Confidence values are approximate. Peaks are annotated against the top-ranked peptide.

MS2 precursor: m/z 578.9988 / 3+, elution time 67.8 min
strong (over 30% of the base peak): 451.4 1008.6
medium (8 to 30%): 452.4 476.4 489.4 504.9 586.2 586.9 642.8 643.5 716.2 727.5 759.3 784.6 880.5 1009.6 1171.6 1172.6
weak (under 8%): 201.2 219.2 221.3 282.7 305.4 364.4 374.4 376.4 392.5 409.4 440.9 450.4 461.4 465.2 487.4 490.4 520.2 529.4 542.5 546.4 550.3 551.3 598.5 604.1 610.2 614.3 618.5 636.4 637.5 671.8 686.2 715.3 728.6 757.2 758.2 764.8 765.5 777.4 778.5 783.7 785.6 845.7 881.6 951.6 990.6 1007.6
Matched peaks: 451.4 [y1], 282.7 [y2++], 727.5 [y3], 364.4 [y3++], 784.6 [y4], 550.3 [y7++], 376.4 [b1], 489.4 [b2], 636.4 [b3], 765.5 [b4], 880.5 [b5], 440.9 [b5++], 951.6 [b6], 476.4 [b6++], 1008.6 [b7], 504.9 [b7++], 1171.6 [b8], 586.2 [b8++], 642.8 [b9++], 546.4 [y2-H2O], 990.6 [b7-H2O], 461.4 [a2], 452.4 [y1 M+1], 490.4 [b2 M+1], 637.5 [b3 M+1], 728.6 [y3 M+1], 785.6 [y4 M+1], 881.6 [b5 M+1], 1009.6 [b7 M+1], 1172.6 [b8 M+1]
Sequences that fit:
* [iTRAQ8plex]-ALFEDAGYLK[iTRAQ8plex] - 99%
Modifications: an iTRAQ 8-plex tag on the N-terminus and an iTRAQ 8-plex tag on K10; Theoretical neutral mass: 1733.9813 Da; Precursor error: -3.9 ppm; Share of listed intensity explained: 72%; Observed mass: 1733.975 Da; Stretches of unproven order: none

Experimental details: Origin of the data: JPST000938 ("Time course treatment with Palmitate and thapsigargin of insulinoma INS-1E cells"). This sample is of Rattus rattus origin. The sample: material: INS-1E insulinoma cells; strain: INS-1E. The enzyme used for digestion was trypsin. Setup: LTQ Orbitrap Velos, CID. The fragment scans are low resolution (about ±0.5 m/z).